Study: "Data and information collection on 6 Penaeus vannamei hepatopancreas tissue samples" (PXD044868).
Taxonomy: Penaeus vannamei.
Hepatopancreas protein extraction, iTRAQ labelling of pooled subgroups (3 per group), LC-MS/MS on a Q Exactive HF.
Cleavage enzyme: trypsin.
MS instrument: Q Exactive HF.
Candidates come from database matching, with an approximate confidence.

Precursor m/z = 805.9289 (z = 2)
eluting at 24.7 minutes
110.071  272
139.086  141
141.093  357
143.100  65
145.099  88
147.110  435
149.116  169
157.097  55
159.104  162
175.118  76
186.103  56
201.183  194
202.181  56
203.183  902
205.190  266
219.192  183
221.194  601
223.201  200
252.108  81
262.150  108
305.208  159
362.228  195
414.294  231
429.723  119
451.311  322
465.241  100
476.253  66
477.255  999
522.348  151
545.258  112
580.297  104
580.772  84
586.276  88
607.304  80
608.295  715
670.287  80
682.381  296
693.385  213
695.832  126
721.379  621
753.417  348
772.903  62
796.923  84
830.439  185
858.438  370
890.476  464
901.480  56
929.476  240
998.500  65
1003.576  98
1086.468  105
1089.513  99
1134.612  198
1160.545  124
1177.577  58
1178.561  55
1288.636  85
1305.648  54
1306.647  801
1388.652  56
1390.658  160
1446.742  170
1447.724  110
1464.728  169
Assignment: [iTRAQ8plex]-GN[Deamidated]MIHAC[Carbamidomethyl]AK[iTRAQ8plex], very strong, 99%
Modified residues: an iTRAQ 8-plex tag on the N-terminus, deamidation on N2, carbamidomethylation on C7 and an iTRAQ 8-plex tag on K9 | Molecular formula: C54[13C]14H115N19[15N]2O19S2 | Monoisotopic mass: 1609.8530 Da | Error: -6.0 ppm | Matched intensity: 50%
Fragment assignments: {"451.311": "y1", "522.348": "y2", "682.381": "y3", "753.417": "y4", "890.476": "y5", "1003.576": "y6", "1134.612": "y7", "362.228": "b1", "477.255": "b2", "608.295": "b3", "721.379": "b4", "858.438": "b5", "429.723": "b5 2+", "929.476": "b6", "465.241": "b6 2+", "1089.513": "b7", "545.258": "b7 2+", "1160.545": "b8", "580.772": "b8 2+", "580.297": "a3", "693.385": "a4", "830.439": "a5", "901.480": "a6", "796.923": "p-H2O 2+", "110.071": "immonium H", "305.208": "cleaved tag"}